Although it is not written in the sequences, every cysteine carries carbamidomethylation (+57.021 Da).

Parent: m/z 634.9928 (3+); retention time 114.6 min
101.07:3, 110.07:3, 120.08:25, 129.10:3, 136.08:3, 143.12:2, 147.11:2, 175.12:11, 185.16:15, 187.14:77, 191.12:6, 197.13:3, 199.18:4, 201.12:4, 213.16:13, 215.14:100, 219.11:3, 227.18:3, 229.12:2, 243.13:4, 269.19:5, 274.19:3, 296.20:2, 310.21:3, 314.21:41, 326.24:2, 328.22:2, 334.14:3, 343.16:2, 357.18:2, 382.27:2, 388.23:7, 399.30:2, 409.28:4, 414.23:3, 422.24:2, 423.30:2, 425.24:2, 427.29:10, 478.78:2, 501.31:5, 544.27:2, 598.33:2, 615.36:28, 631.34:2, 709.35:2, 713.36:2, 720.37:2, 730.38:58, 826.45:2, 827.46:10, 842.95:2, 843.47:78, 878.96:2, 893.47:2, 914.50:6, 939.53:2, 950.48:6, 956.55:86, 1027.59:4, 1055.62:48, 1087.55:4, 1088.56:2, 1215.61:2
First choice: FADIQLQHGALCFNIR
Posterior probability: 90%
Alternative assignments: none
Modified residues: only the fixed ones
Chemical formula: C85H131N25O23S
Calculated monoisotopic mass: 1901.9570 Da
Mass error: -0.2 ppm
Intensity explained: 10%
Bonds covered: 8 of 15
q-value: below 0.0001
Protein: Teneurin-1 (Tenm1, Q9WTS4)
Peak labels:
101.07:3 "imm Q", 110.07:3 "imm H", 120.08:25 "imm F", 129.10:3 "unassigned", 136.08:3 "unassigned", 143.12:2 "unassigned", 147.11:2 "unassigned", 175.12:11 "y1", 185.16:15 "unassigned", 187.14:77 "unassigned", 191.12:6 "a2", 197.13:3 "unassigned", 199.18:4 "unassigned", 201.12:4 "unassigned", 213.16:13 "unassigned", 215.14:100 "unassigned", 219.11:3 "b2", 227.18:3 "unassigned", 229.12:2 "unassigned", 243.13:4 "unassigned", 269.19:5 "unassigned", 274.19:3 "unassigned", 296.20:2 "unassigned", 310.21:3 "unassigned", 314.21:41 "unassigned", 326.24:2 "unassigned", 328.22:2 "unassigned", 334.14:3 "b3", 343.16:2 "unassigned", 357.18:2 "unassigned", 382.27:2 "unassigned", 388.23:7 "unassigned", 399.30:2 "unassigned", 409.28:4 "unassigned", 414.23:3 "unassigned", 422.24:2 "unassigned", 423.30:2 "unassigned", 425.24:2 "unassigned", 427.29:10 "unassigned", 478.78:2 "unassigned", 501.31:5 "unassigned", 544.27:2 "y9^2+", 598.33:2 "unassigned", 615.36:28 "unassigned", 631.34:2 "unassigned", 709.35:2 "y5", 713.36:2 "unassigned", 720.37:2 "y12-NH3^2+", 730.38:58 "unassigned", 826.45:2 "unassigned", 827.46:10 "unassigned", 842.95:2 "y14^2+", 843.47:78 "unassigned", 878.96:2 "unassigned", 893.47:2 "y7", 914.50:6 "unassigned", 939.53:2 "unassigned", 950.48:6 "y8", 956.55:86 "unassigned", 1027.59:4 "unassigned", 1055.62:48 "unassigned", 1087.55:4 "y9", 1088.56:2 "unassigned", 1215.61:2 "y10"
Probable co-eluting peptide: EILSPVDIIDR/2 at m/z 635.36, with b2 243.13, y5 631.34, y7 827.46, y8 914.50, y9 1027.59

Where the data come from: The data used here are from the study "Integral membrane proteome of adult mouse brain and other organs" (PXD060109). Sample from Mus musculus. Digestion protease: trypsin.